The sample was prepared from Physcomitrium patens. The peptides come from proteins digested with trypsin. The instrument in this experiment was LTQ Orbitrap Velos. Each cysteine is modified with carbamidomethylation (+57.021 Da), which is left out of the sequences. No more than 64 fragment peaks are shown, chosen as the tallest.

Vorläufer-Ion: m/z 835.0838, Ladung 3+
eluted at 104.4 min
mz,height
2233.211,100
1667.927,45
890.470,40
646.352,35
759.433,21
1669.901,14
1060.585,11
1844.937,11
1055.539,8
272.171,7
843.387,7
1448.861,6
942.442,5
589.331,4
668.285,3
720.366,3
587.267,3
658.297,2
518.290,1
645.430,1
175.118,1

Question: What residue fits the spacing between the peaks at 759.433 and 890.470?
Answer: Taking the difference yields 131.037, in agreement with methionine (M), residue mass 131.040.

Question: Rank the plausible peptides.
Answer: AEATDVANAVLDGTDGIMLGAETLR 0.99

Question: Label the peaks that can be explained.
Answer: {"y1": 175.118, "y4": 518.290, "y5": 589.331, "y6": 646.352, "y7": 759.433, "y8": 890.470, "y10": 1060.585, "b6": 587.267, "b7": 658.297, "b9": 843.387, "b10": 942.442, "b11": 1055.539}

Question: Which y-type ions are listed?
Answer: y1, y4, y5, y6, y7, y8 and y10.

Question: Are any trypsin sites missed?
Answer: The peptide contains none.

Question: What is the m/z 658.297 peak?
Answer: The ion b7 gives the peak at m/z 658.297; it corresponds to the first 7 residues (AEATDVA), charge 1+.